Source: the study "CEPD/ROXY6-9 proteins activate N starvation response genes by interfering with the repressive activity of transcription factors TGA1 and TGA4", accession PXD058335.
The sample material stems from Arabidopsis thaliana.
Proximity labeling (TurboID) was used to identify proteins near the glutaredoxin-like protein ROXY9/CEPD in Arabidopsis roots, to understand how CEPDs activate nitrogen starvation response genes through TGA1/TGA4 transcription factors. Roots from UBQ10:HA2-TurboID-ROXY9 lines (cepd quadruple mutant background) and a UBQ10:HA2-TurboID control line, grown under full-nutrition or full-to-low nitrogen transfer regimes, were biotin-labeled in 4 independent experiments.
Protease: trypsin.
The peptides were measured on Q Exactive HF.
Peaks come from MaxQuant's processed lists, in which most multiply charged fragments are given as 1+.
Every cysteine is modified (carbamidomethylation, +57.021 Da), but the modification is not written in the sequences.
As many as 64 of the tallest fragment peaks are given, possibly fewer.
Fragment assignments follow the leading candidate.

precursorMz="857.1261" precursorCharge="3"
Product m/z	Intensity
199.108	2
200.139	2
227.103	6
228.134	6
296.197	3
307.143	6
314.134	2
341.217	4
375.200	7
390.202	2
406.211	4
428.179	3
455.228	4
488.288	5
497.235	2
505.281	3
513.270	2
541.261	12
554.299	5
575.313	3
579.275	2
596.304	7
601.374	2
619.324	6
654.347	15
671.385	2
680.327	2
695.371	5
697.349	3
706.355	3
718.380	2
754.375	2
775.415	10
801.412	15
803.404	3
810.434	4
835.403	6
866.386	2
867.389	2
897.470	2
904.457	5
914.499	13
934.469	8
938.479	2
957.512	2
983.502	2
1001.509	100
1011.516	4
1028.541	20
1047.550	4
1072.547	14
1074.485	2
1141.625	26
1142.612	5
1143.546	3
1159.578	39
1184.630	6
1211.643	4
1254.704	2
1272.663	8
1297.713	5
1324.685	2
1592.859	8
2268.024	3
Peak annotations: 307.143 y2 | 406.211 y3 | 505.281 y4 | 619.324 y5 | 775.415 y7 | 904.457 y8 | 1001.509 y9 | 1072.547 y10 | 1159.578 y11 | 1272.663 y12 | 697.349 b7 | 810.434 b8 | 957.512 b9 | 1184.630 b11 | 1297.713 b12 | 983.502 y9-18 | 680.327 b7-17 | 199.108 int. PE-28 | 200.139 int. NI-28 | 227.103 int. PE | 228.134 int. NI | 314.134 int. PES | 341.217 int. NII | 375.200 int. FLN | 428.179 int. PESN | 488.288 int. NIIF | 497.235 int. PEGVN | 541.261 int. PESNI | 596.304 int. PEGVNV | 654.347 int. PESNII
Best candidate: GVPESNIIFLNLISAPEGVNVVCK (confidence 0.99)
Modifications: only the fixed ones; Calculated monoisotopic mass: 2568.3622 Da; Precursor mass error: -2.2 ppm; Intensity explained: 62%; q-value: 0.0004; Protein match: Uridine kinase-like protein 3 (UKL3, Q8VYB2); Residues: 404-427; Taxon: Arabidopsis thaliana; Order not fixed by the main ion series: G1-I7, L10-N11, G18-V19, C23-K24